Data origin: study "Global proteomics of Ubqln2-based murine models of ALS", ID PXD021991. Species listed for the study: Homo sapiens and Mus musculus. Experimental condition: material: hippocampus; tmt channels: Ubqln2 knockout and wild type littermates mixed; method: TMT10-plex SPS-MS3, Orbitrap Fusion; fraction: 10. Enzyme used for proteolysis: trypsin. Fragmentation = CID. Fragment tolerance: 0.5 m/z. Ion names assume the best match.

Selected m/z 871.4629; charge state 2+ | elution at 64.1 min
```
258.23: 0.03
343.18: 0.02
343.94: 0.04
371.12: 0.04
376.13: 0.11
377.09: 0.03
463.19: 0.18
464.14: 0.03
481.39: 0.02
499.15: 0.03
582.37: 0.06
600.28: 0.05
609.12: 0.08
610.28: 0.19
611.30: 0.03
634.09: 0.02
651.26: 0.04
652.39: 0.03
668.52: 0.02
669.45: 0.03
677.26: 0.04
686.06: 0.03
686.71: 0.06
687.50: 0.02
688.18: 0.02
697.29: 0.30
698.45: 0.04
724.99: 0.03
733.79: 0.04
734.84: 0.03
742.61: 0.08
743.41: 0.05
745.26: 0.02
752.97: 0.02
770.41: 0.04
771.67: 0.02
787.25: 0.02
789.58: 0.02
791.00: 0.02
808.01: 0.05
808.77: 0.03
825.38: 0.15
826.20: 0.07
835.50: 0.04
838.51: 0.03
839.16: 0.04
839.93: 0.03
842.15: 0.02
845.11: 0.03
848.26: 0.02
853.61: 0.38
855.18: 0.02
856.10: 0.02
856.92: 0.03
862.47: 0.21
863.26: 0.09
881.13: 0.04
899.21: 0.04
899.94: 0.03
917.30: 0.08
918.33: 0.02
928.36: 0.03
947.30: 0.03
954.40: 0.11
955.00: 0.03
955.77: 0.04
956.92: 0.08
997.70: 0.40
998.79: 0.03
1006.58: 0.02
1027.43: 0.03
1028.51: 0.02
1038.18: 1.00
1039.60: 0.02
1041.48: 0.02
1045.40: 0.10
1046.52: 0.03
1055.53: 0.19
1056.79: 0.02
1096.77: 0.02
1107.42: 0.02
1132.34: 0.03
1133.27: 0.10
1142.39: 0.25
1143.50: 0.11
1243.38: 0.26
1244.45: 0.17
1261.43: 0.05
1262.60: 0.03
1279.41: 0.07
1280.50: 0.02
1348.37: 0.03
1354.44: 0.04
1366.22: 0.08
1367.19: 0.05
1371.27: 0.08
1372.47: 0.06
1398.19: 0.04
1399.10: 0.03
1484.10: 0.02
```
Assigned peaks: b4+ 371.12 | y1+ 376.13 | y1+ M+1 377.09 | y2+ 463.19 | y2+ M+1 464.14 | b5+ 499.15 | b6+ 600.28 | y3+ 610.28 | y3+ M+1 611.30 | y4+ 697.29 | y4+ M+1 698.45 | y11++ 742.61 | y5+ 825.38 | y5+ M+1 826.20 | parent-H2O++ 862.47 | b9+ 917.30 | b9+ M+1 918.33 | y6+ 954.40 | b10-H2O+ 1027.43 | b10+ 1045.40 | b10+ M+1 1046.52 | y7+ 1055.53 | b11+ 1132.34 | y8+ 1142.39 | y8+ M+1 1143.50 | y9+ 1243.38 | y9+ M+1 1244.45 | b12-H2O+ 1261.43 | b12+ 1279.41 | b12+ M+1 1280.50
Top candidate: TGVIQTSTEQSFSK[+229.1629]
Match confidence: 99%
Modified residues: a TMT 6/10/11-plex tag on K14; Monoisotopic mass: 1740.9097 Da; Bonds covered: 11 of 13; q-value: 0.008; Protein match: Microtubule-associated protein 2 (Map2, P20357); Organism: Mus musculus